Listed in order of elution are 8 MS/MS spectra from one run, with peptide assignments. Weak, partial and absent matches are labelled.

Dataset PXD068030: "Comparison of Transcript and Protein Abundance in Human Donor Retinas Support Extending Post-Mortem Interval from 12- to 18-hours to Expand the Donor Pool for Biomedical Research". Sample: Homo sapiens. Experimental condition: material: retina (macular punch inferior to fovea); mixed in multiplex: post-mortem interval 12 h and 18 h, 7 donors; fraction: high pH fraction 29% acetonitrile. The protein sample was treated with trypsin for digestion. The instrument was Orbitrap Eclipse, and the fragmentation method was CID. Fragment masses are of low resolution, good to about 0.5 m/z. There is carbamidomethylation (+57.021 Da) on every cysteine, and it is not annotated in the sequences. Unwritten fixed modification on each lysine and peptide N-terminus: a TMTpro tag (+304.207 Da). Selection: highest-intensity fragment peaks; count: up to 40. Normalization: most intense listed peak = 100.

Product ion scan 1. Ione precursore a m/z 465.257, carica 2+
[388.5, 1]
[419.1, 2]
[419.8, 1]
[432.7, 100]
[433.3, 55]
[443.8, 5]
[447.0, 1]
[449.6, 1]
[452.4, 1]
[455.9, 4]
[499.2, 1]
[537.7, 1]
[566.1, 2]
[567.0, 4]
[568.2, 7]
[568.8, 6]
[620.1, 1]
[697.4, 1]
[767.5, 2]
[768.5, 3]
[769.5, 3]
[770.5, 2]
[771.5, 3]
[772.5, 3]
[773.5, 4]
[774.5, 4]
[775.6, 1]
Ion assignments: no assignments
ID: no confident match

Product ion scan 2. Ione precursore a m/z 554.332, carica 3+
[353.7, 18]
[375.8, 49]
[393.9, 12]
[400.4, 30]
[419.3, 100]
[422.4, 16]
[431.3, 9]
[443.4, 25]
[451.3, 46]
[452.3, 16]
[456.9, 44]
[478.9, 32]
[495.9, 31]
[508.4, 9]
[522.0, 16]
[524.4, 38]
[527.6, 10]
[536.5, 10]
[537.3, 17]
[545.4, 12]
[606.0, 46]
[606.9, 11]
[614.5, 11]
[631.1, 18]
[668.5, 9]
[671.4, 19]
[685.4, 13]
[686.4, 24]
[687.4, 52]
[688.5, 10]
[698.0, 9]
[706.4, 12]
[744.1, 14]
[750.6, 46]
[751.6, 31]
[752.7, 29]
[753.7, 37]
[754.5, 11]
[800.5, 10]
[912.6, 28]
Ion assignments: {"y7(2+)": 422.4, "y8(2+)": 478.9, "y9(2+)": 527.6, "b8(2+)": 631.1, "b9(2+)": 687.4, "b10(2+)": 744.1, "b4-18": 800.5, "b6-18(2+)": 522.0}
ID: FRPLNQAEILR, 0.35; NPGLETHRK isolated at M+1, 0.05
More than one sequence is compatible with the scan.

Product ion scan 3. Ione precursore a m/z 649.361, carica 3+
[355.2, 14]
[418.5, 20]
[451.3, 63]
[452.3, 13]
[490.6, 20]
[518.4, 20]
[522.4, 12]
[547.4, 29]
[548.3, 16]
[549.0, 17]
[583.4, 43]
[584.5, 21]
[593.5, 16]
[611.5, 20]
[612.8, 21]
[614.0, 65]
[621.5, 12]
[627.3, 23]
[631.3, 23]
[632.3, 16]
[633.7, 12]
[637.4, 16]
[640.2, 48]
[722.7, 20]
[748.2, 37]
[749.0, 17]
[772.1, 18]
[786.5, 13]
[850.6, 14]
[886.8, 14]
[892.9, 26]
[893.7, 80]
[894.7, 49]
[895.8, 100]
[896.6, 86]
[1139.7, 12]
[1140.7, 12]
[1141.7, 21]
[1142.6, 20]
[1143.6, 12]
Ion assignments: {"y7": 850.6, "y8(2+)": 490.6, "b4(2+)": 549.0, "b7(2+)": 722.7, "b8(2+)": 786.5, "b10(2+)": 886.8}
ID: KVMEAFEQAER, 0.80

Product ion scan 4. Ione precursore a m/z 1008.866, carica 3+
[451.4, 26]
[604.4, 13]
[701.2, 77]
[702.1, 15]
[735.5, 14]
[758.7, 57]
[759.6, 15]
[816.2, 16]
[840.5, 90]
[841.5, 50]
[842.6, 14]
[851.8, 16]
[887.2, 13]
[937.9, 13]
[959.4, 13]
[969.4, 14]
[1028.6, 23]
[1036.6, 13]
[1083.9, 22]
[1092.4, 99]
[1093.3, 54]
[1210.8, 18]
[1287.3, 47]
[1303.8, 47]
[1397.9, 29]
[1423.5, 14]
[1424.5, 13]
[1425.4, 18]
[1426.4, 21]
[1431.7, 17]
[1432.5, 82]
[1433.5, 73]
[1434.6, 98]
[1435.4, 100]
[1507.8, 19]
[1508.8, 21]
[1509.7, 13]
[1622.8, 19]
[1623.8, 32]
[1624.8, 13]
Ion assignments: no assignments
ID: unidentified

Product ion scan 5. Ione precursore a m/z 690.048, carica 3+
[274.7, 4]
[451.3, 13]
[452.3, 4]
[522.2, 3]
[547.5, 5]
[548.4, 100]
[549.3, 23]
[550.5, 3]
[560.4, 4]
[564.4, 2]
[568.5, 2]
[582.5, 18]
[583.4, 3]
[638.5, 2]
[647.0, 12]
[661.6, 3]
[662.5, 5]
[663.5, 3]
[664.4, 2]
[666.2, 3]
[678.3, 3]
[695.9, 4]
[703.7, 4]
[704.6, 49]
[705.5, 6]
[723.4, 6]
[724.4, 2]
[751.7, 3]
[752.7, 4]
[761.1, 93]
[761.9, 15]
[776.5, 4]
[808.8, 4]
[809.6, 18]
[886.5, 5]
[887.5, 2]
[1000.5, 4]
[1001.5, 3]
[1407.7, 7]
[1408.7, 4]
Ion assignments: {"y1": 451.3, "y2": 548.4, "y2(2+)": 274.7, "y9(2+)": 647.0, "y10": 1407.7, "y10(2+)": 704.6, "b2": 560.4, "b3": 661.6, "b4": 776.5, "b11(2+)": 761.1, "b12(2+)": 809.6, "y1+i": 452.3, "y2+i": 549.3, "y10+i": 1408.7}
ID: VRTDSNNENSVPK, 0.75

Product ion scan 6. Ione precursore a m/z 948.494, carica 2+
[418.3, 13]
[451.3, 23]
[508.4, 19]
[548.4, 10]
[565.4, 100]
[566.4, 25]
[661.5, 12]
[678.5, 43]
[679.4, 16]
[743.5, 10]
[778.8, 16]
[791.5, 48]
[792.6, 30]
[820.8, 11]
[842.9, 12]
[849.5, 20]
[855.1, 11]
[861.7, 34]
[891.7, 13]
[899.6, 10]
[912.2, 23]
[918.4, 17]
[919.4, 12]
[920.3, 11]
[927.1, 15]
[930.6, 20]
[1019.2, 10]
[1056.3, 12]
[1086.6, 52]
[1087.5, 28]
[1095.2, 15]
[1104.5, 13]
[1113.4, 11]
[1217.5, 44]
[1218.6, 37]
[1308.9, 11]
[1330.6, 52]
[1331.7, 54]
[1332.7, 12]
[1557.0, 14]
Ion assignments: {"y1": 451.3, "y2": 565.4, "y4": 791.5, "b3": 678.5, "b9": 1331.7, "y2-17": 548.4, "y2+i": 566.4, "b3+i": 679.4, "y4+i": 792.6, "b9+i": 1332.7}
ID: EDEGEIQPENK, 0.45

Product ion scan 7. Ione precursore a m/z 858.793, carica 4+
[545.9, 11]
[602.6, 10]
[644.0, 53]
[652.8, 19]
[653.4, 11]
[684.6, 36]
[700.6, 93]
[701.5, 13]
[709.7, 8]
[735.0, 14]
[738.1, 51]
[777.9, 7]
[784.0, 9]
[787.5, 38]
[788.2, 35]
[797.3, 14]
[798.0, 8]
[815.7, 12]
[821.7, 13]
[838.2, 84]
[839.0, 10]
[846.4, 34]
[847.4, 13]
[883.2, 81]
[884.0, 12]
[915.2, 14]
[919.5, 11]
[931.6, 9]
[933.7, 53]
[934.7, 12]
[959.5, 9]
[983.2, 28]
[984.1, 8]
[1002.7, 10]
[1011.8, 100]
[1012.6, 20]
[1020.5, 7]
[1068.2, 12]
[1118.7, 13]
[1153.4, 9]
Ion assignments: no assignments
ID: no peptide assigned

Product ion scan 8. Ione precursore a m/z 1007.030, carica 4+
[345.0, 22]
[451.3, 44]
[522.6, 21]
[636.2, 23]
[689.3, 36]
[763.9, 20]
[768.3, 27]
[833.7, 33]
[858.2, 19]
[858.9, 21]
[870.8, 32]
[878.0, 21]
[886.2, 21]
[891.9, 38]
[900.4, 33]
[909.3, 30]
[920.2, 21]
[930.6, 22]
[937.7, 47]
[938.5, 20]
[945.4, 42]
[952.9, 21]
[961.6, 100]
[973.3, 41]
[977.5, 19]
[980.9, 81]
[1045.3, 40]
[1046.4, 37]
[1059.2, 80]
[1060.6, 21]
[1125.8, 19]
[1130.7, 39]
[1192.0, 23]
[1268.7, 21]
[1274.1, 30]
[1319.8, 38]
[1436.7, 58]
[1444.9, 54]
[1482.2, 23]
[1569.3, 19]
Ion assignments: no assignments
ID: unassigned